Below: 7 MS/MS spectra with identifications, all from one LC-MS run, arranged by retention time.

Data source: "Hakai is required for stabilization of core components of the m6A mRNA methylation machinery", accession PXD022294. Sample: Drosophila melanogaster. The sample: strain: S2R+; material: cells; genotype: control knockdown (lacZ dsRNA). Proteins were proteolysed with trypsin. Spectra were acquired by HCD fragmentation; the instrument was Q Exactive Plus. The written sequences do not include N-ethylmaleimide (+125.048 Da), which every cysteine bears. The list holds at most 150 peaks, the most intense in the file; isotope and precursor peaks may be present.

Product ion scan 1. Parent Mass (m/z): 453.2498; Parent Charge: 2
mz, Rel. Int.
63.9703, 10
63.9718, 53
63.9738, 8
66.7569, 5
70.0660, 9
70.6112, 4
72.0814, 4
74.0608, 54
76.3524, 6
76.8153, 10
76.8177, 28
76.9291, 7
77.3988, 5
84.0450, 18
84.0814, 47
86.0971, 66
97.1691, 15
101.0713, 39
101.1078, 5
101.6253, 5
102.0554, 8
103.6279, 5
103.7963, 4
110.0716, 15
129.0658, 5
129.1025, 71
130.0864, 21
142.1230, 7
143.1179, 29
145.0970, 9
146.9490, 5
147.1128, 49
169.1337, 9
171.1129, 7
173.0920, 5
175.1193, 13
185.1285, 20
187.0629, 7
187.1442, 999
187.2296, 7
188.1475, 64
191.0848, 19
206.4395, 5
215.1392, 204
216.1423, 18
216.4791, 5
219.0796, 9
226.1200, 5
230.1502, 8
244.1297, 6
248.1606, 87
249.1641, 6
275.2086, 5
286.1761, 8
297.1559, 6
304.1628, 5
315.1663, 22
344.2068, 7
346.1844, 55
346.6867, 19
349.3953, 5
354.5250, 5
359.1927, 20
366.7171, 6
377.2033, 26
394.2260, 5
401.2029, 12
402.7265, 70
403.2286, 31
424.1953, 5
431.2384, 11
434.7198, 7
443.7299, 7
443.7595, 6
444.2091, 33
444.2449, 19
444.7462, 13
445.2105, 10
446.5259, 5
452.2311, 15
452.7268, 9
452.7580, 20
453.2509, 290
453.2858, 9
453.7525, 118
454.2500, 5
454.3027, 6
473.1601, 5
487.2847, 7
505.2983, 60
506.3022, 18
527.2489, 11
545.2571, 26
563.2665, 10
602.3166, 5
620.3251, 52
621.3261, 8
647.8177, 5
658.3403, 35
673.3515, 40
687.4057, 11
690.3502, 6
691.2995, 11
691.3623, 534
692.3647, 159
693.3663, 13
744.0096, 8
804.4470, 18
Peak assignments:
147.11 → y1
248.16 → y2
377.20 → y3
505.30 → y4
620.33 → y5
691.36 → y6
346.18 → y6^2
804.45 → y7
402.73 → y7^2
215.14 → b2
286.18 → b3
401.20 → b4
658.34 → b6
129.10 → y1-H2O
130.09 → y1-NH3
230.15 → y2-H2O
359.19 → y3-H2O
487.28 → y4-H2O
602.32 → y5-H2O
673.35 → y6-H2O
74.06 → a1
187.14 → a2
444.24 → parent-H2O^2
453.25 → parent^2
185.13 → internal-IA
244.13 → internal-DK
315.17 → internal-ADK
444.21 → internal-ADKE
84.05 → Imm-E-H2O
84.08 → Imm-K-NH3
86.10 → Imm-L/I
101.11 → Imm-K
102.06 → Imm-E
188.15 → a2+i
216.14 → b2+i
249.16 → y2+i
346.69 → y6^2+i
403.23 → y7^2+i
444.75 → parent-H2O^2+i
445.21 → internal-ADKE+i
453.75 → parent^2+i
454.25 → parent^2+2i
506.30 → y4+i
621.33 → y5+i
692.36 → y6+i
693.37 → y6+2i
Top candidate: TIADKETK (confident)
Formula: C38H68N10O15 | Monoisotopic mass: 904.4866 Da | Share of listed intensity explained: 85% | Protein: Nucleoprotein TPR (Mgtor, A1Z8P9) | Residues: 1462-1469 | Protein's organism: Drosophila melanogaster

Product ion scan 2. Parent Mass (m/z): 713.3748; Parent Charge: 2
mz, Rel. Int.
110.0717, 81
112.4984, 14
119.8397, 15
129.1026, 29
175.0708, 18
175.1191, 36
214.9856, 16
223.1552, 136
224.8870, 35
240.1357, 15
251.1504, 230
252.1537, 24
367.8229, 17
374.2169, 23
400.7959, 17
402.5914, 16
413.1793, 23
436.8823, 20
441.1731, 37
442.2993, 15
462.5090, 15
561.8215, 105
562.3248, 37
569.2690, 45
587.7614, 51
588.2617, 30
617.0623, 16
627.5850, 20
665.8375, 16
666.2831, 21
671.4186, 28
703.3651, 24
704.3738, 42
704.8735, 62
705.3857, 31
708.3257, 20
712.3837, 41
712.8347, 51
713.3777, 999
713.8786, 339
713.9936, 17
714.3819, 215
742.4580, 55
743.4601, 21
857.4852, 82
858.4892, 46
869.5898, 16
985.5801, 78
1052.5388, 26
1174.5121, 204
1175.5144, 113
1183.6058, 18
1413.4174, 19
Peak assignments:
175.12 → y1
374.22 → y3
671.42 → y6
742.46 → y7
857.49 → y8
985.58 → y9
561.82 → y10^2
175.07 → b2
441.17 → b4
569.27 → b5
1052.54 → b10
666.28 → b6-H2O
413.18 → a4
704.37 → parent-H2O^2
713.38 → parent^2
110.07 → Imm-H
562.32 → y10^2+i
704.87 → parent-H2O^2+i
713.88 → parent^2+i
714.38 → parent^2+2i
743.46 → y7+i
858.49 → y8+i
Top candidate: SSEHKDAALLAQR (confident)
Formula: C59H100N20O21 | Monoisotopic mass: 1424.7372 Da | Share of listed intensity explained: 65% | Protein: Karst, isoform E (kst, A8JNJ6) | Residues: 618-630 | Protein's organism: Drosophila melanogaster

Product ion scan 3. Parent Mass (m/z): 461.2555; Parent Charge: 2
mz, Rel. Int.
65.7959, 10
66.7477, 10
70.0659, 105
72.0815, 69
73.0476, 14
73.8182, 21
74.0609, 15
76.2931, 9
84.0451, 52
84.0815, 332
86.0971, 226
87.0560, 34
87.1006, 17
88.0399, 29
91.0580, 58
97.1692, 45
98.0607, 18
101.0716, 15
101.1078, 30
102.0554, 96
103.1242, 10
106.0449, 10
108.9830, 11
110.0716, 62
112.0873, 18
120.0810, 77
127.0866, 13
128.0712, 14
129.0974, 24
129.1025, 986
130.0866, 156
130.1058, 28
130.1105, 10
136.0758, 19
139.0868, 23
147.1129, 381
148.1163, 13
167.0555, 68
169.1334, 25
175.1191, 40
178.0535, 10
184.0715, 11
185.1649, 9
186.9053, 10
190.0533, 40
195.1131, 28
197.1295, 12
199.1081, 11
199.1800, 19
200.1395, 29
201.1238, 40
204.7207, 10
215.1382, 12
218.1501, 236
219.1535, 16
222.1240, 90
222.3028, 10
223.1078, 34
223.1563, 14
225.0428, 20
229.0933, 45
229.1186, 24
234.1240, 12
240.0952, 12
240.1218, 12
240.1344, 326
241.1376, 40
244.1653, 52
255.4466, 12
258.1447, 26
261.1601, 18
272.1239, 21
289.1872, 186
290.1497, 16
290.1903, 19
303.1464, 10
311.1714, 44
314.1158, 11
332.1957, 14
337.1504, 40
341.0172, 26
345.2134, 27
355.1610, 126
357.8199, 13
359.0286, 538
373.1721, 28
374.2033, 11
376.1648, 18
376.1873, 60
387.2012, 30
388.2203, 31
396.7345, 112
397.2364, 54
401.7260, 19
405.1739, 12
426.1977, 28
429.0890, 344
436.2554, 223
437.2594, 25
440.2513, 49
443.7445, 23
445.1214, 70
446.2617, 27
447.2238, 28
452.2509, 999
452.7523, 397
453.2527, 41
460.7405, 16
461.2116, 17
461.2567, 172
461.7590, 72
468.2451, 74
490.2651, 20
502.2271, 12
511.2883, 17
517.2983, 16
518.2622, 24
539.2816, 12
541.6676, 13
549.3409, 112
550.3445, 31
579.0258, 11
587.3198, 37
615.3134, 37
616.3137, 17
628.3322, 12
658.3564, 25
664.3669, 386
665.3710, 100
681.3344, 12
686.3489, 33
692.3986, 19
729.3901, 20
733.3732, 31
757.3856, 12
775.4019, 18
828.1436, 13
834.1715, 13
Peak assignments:
147.11 → y1
218.15 → y2
289.19 → y3
436.26 → y4
549.34 → y5
664.37 → y6
396.73 → y7^2
258.14 → b2
373.17 → b3
775.40 → b7
129.10 → y1-H2O
130.09 → y1-NH3
200.14 → y2-H2O
201.12 → y2-NH3
388.22 → y7-NH3^2
240.13 → b2-H2O
355.16 → b3-H2O
468.25 → b4-H2O
615.31 → b5-H2O
686.35 → b6-H2O
757.39 → b7-H2O
102.06 → a1
452.25 → parent-H2O^2
461.26 → parent^2
229.12 → internal-DL
261.16 → internal-LF
290.15 → internal-FAA
332.20 → internal-LFA
376.19 → internal-DLF
447.22 → internal-DLFA
84.05 → Imm-E-H2O
84.08 → Imm-K-NH3
86.10 → Imm-L/I
88.04 → Imm-D
101.11 → Imm-K
120.08 → Imm-F
87.10 → Imm-L/I+i
130.11 → y1-H2O+i
148.12 → y1+i
219.15 → y2+i
241.14 → b2-H2O+i
290.19 → y3+i
397.24 → y7^2+i
437.26 → y4+i
452.75 → parent-H2O^2+i
453.25 → parent-H2O^2+2i
461.76 → parent^2+i
550.34 → y5+i
616.31 → b5-H2O+i
665.37 → y6+i
Top candidate: EKDLFAAK (confident)
Formula: C42H68N10O13 | Monoisotopic mass: 920.4967 Da | Share of listed intensity explained: 69% | Protein: Nucleoprotein TPR (Mgtor, A1Z8P9) | Residues: 1214-1221 | Protein's organism: Drosophila melanogaster

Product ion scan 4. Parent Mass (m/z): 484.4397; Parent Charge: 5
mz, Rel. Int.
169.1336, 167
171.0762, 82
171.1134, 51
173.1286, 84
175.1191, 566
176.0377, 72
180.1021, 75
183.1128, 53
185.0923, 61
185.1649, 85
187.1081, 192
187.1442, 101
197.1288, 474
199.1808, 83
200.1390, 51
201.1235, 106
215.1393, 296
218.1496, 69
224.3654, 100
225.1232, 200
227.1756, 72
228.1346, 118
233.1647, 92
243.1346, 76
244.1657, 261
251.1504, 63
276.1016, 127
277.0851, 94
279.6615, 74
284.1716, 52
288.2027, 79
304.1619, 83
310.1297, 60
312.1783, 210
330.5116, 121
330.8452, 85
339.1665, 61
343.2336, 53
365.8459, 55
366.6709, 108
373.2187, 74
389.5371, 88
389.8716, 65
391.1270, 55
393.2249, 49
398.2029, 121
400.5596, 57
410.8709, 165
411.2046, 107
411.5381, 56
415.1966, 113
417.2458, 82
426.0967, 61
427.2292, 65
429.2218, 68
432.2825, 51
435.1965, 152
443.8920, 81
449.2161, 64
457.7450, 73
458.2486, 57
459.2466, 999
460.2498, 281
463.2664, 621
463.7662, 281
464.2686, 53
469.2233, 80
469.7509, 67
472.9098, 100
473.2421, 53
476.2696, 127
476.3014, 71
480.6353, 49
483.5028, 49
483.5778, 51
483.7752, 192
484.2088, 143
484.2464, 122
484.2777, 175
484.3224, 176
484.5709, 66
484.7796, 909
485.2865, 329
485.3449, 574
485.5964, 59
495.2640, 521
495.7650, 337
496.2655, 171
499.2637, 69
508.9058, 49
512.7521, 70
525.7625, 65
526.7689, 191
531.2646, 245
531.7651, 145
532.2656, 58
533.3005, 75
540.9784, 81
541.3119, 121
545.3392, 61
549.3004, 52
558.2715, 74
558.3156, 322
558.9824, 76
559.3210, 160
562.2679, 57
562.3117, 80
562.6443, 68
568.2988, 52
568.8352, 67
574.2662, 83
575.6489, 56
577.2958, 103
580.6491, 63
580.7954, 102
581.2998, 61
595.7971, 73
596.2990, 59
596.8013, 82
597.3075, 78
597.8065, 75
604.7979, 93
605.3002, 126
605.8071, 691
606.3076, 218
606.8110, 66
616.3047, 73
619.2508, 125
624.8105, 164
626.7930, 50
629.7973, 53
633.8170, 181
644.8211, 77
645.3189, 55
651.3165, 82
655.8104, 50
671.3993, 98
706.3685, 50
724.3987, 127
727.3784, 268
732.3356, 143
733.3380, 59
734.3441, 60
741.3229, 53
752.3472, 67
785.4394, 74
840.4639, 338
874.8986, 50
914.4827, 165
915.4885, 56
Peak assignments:
175.12 → y1
312.18 → y2
459.25 → y3
558.32 → y4
279.66 → y4^2
671.40 → y5
785.44 → y6
393.22 → y6^2
914.48 → y7
457.75 → y7^2
531.26 → y8^2
580.80 → y9^2
276.10 → b2
629.80 → b11^2
499.26 → y8-CH4SO^2
605.30 → parent^4
391.13 → internal-M(ox)EN
458.25 → y7^2+i
460.25 → y3+i
531.77 → y8^2+i
532.27 → y8^2+2i
559.32 → y4+i
581.30 → y9^2+i
915.49 → y7+i
Top candidate: M(ox)QGSEFHKTPVVM(ox)ENLVFHR (confident)
Formula: C106H164N30O31S2 | Monoisotopic mass: 2417.1620 Da | Share of listed intensity explained: 21%

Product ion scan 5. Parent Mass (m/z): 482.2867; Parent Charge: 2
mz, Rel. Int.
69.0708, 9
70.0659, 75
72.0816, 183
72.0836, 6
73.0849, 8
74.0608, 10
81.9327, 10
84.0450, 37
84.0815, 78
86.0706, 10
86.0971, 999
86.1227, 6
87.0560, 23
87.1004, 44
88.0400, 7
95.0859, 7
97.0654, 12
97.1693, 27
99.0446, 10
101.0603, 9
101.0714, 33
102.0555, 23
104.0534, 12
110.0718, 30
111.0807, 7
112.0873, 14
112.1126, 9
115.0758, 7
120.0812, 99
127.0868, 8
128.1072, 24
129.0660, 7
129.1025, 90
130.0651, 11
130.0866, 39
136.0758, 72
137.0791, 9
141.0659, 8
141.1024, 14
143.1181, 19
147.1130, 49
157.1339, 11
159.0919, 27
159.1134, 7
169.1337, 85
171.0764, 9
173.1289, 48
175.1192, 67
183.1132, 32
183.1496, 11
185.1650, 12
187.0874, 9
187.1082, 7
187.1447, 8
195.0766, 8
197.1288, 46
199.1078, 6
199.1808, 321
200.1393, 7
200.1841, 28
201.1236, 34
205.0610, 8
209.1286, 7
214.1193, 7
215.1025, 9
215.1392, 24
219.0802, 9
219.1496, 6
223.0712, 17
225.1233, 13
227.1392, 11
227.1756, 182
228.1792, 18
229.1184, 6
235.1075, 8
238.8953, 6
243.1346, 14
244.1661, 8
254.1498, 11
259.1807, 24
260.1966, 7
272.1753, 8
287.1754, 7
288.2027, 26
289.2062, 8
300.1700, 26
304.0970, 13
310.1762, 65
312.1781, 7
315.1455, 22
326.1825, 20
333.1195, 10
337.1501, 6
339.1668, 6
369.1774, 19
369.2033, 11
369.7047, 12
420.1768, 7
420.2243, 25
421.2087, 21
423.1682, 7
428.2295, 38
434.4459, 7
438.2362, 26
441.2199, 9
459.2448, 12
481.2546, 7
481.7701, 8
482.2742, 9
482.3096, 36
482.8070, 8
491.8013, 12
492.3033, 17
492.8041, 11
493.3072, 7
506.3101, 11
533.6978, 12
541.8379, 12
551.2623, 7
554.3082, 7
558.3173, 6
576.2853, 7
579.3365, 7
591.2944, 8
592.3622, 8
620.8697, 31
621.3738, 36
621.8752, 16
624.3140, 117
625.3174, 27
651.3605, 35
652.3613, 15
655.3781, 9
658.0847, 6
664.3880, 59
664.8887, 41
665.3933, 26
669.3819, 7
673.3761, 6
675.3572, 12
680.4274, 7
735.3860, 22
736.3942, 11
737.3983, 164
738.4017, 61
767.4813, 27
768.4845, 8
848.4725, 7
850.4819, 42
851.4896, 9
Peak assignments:
147.11 → y1
310.18 → y2
438.24 → y3
624.31 → y4
737.40 → y5
369.20 → y5^2
850.48 → y6
227.18 → b2
129.10 → y1-H2O
130.09 → y1-NH3
420.22 → y3-H2O
421.21 → y3-NH3
199.18 → a2
272.18 → internal-IW-CO
300.17 → internal-IW
315.15 → internal-WQ
428.23 → internal-IWQ
591.29 → internal-IWQY
84.05 → Imm-Q-NH3
84.08 → Imm-K-NH3
86.10 → Imm-L/I
101.07 → Imm-Q
136.08 → Imm-Y
159.09 → Imm-W
87.10 → Imm-L/I+i
137.08 → Imm-Y+i
200.18 → a2+i
228.18 → b2+i
625.32 → y4+i
738.40 → y5+i
851.49 → y6+i
Top candidate: LLIWQYK (confident)
Formula: C49H74N10O10 | Monoisotopic mass: 962.5589 Da | Share of listed intensity explained: 57% | Protein: Nuclear pore complex protein Nup133 (Nup133, Q9VCW3) | Residues: 124-130 | Protein's organism: Drosophila melanogaster

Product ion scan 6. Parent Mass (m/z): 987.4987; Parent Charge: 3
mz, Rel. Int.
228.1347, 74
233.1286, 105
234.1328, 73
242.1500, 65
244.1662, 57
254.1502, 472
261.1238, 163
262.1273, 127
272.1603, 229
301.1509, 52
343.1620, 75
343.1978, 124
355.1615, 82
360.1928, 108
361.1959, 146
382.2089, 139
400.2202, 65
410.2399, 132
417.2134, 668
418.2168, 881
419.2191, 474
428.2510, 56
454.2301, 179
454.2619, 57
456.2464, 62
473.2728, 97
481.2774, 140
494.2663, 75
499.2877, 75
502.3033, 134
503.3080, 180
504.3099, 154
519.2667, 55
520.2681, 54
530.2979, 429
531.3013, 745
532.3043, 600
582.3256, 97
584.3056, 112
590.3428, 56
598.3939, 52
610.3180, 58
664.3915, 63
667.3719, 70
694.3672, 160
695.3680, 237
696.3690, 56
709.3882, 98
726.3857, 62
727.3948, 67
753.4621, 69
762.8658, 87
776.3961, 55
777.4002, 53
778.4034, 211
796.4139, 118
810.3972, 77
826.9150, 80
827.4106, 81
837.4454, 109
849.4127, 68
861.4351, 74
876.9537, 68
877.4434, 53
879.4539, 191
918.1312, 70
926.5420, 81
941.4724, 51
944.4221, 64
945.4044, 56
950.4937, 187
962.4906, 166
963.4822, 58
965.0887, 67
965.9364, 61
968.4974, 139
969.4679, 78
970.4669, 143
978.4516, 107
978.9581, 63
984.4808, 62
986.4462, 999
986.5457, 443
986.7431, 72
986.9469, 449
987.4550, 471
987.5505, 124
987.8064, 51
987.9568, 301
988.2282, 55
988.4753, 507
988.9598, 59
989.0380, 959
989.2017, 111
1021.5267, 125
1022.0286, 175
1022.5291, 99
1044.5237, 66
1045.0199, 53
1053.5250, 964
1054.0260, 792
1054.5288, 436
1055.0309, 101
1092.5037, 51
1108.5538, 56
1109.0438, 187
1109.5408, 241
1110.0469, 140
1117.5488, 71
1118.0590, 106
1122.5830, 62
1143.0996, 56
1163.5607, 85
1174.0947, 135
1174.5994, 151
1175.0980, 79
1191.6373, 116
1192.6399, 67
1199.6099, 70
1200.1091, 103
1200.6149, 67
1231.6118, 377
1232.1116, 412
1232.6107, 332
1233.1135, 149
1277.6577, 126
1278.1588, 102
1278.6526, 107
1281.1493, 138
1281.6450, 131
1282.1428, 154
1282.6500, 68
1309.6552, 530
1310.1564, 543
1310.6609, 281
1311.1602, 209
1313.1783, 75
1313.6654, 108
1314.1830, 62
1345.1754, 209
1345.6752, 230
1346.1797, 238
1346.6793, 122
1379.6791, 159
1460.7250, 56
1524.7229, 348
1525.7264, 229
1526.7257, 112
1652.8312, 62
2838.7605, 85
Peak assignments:
494.27 → y4
962.49 → y8
1163.56 → y10
1524.72 → y13
762.87 → y13^2
1652.83 → y14
826.92 → y14^2
1053.53 → y18^2
1117.55 → y19^2
1174.09 → y20^2
1231.61 → y21^2
1281.15 → y22^2
1309.66 → y23^2
1345.18 → y24^2
272.16 → b3
343.20 → b4
400.22 → b5
499.29 → b6
727.39 → b8
1460.73 → y13-CH4SO
1021.53 → y18-CH4SO^2
1044.52 → y18-H2O^2
1108.55 → y19-H2O^2
1109.04 → y19-NH3^2
1199.61 → y21-CH4SO^2
1277.66 → y23-CH4SO^2
1313.18 → y24-CH4SO^2
254.15 → b3-H2O
382.21 → b5-H2O
481.28 → b6-H2O
709.39 → b8-H2O
837.45 → b9-H2O
244.17 → a3
228.13 → internal-VAG
343.16 → internal-AGVD
355.16 → internal-PQE
454.23 → internal-DLQP
456.25 → internal-VDLQ
582.33 → internal-PQEVK
827.41 → y14^2+i
1022.03 → y18-CH4SO^2+i
1022.53 → y18-CH4SO^2+2i
1045.02 → y18-H2O^2+i
1054.03 → y18^2+i
1054.53 → y18^2+2i
1055.03 → y18^2+3i
1109.54 → y19-NH3^2+i
1110.05 → y19-NH3^2+2i
1118.06 → y19^2+i
1174.60 → y20^2+i
1175.10 → y20^2+2i
1200.11 → y21-CH4SO^2+i
1200.61 → y21-CH4SO^2+2i
1232.11 → y21^2+i
1232.61 → y21^2+2i
1233.11 → y21^2+3i
1278.16 → y23-CH4SO^2+i
1278.65 → y23-CH4SO^2+2i
1281.65 → y22^2+i
1282.14 → y22^2+2i
1282.65 → y22^2+3i
1310.16 → y23^2+i
1310.66 → y23^2+2i
1311.16 → y23^2+3i
1345.68 → y24^2+i
1346.18 → y24^2+2i
1346.68 → y24^2+3i
1525.73 → y13+i
1526.73 → y13+2i
Top candidate: ATVAGVDLQPQEVKPTYSNPELEM(ox)ISK (fairly confident)
Formula: C129H210N32O45S | Monoisotopic mass: 2959.4849 Da | Share of listed intensity explained: 46% | Protein: Epidermal growth factor receptor pathway substrate clone 15, isoform A (Eps-15, Q9W111) | Residues: 403-429 | Protein's organism: Drosophila melanogaster

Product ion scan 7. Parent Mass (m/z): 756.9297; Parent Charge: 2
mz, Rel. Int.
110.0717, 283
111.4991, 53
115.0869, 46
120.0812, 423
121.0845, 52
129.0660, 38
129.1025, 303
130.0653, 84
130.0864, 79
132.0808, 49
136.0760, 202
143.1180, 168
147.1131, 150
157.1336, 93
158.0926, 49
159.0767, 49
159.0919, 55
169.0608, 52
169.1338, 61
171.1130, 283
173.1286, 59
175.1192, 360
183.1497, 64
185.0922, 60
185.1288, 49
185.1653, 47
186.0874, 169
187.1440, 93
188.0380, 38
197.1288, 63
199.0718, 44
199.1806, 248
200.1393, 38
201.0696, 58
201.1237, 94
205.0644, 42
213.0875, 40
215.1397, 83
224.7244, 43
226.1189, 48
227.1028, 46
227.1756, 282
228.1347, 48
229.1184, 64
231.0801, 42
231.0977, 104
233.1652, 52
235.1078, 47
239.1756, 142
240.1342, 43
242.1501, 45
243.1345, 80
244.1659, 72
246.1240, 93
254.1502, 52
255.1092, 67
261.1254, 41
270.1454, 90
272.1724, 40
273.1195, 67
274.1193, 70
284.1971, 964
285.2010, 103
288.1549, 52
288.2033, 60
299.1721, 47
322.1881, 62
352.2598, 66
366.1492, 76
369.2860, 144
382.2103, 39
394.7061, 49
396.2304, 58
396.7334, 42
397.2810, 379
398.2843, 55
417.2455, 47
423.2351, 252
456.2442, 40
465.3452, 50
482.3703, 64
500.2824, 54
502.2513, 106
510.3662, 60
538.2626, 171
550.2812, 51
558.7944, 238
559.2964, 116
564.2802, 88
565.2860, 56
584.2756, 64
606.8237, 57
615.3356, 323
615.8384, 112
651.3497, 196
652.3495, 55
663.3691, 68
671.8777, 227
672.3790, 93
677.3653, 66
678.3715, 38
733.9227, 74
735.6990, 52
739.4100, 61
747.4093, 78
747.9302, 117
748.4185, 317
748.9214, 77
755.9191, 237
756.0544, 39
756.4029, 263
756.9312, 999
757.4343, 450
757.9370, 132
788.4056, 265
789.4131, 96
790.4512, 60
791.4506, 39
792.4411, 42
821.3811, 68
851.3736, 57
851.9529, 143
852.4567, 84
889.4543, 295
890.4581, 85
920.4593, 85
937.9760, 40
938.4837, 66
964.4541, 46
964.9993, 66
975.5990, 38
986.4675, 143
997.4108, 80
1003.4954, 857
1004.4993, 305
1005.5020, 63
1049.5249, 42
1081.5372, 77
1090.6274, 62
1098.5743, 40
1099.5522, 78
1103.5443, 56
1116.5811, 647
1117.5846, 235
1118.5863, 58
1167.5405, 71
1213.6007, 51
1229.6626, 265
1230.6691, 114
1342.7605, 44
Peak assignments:
175.12 → y1
322.19 → y2
423.24 → y3
538.26 → y4
651.35 → y5
788.41 → y6
394.71 → y6^2
889.45 → y7
1003.50 → y8
502.25 → y8^2
1116.58 → y9
558.79 → y9^2
1229.66 → y10
615.34 → y10^2
1342.76 → y11
671.88 → y11^2
171.11 → b2
284.20 → b3
397.28 → b4
510.37 → b5
975.60 → b9
1090.63 → b10
158.09 → y1-NH3
986.47 → y8-NH3
1098.57 → y9-H2O
1099.55 → y9-NH3
550.28 → y9-NH3^2
606.82 → y10-NH3^2
663.37 → y11-NH3^2
143.12 → a2
369.29 → a4
482.37 → a5
747.93 → parent-H2O^2
748.42 → parent-NH3^2
756.93 → parent^2
199.18 → internal-LL-CO
200.14 → internal-LN-CO
201.12 → internal-LD-CO
227.18 → internal-LL
228.13 → internal-LN
229.12 → internal-LD
110.07 → Imm-H
120.08 → Imm-F
121.08 → Imm-F+i
285.20 → b3+i
398.28 → b4+i
559.30 → y9^2+i
615.84 → y10^2+i
652.35 → y5+i
672.38 → y11^2+i
748.92 → parent-NH3^2+i
757.43 → parent^2+i
757.94 → parent^2+2i
789.41 → y6+i
890.46 → y7+i
1004.50 → y8+i
1005.50 → y8+2i
1117.58 → y9+i
1118.59 → y9+2i
1230.67 → y10+i
Top candidate: GLLLLNTHLDTFR (confident)
Formula: C69H113N19O19 | Monoisotopic mass: 1511.8460 Da | Share of listed intensity explained: 65% | Protein: Ubiquitin carboxyl-terminal hydrolase puf (puf, Q9VC56) | Residues: 1210-1222 | Protein's organism: Drosophila melanogaster